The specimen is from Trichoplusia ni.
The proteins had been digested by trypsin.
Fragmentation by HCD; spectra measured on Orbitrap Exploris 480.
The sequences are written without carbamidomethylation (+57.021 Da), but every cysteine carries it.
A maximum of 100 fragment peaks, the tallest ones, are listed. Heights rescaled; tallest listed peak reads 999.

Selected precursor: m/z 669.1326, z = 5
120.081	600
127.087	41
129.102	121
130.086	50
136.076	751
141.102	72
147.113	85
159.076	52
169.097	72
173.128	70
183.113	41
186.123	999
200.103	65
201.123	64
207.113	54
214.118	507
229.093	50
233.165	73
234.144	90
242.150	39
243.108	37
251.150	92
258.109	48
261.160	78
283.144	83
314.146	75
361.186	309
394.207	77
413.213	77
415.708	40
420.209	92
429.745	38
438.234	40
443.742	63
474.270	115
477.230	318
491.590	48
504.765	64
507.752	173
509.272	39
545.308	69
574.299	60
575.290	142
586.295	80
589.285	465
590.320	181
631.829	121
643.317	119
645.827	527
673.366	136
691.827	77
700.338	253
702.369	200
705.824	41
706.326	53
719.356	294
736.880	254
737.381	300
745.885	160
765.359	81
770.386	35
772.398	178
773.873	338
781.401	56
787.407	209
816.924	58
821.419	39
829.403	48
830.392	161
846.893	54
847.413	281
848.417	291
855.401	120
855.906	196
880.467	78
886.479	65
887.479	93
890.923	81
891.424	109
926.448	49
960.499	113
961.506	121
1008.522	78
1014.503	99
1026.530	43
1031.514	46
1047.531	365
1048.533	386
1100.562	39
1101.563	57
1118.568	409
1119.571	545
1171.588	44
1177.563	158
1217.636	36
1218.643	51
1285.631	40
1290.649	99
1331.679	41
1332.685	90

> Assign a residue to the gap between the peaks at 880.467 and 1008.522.
Observed difference: 128.055. Matching residue: glutamine (Q). Residue mass: 128.059.

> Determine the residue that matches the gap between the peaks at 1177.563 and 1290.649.
A gap of 113.086 fits leucine or isoleucine (L/I), residue mass 113.084.

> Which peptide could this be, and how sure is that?
LHLERSYDYLLSAAYFNNYQTNRAGFSK, secure, 99%

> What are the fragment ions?
- 120.081: Imm-F
- 129.102: y1-H2O
- 130.086: y1-NH3
- 136.076: Imm-Y
- 147.113: y1
- 159.076: int(SA)
- 173.128: int(LS-CO)
- 183.113: int(LS-H2O)
- 201.123: int(LS)
- 229.093: int(NN)
- 234.144: y2
- 251.150: b2
- 438.234: y4
- 504.765: y9^2
- 507.752: b8^2
- 509.272: y5
- 586.295: y10^2
- 589.285: b9^2
- 643.317: y11^2
- 645.827: b10^2
- 691.827: y12-NH3^2
- 700.338: y12^2
- 702.369: b11^2
- 736.880: b12-H2O^2
- 737.381: b12-H2O^2 isotope
- 745.885: b12^2
- 765.359: y13-NH3^2
- 772.398: b13-H2O^2
- 773.873: y13^2
- 781.401: b13^2
- 816.924: b14^2
- 846.893: y14-NH3^2
- 855.401: y14^2
- 855.906: y14^2 isotope
- 880.467: y8
- 890.923: y15^2
- 891.424: y15^2 isotope
- 926.448: y16^2
- 1008.522: y9
- 1014.503: b8
- 1171.588: y10
- 1177.563: b9
- 1285.631: y11
- 1290.649: b10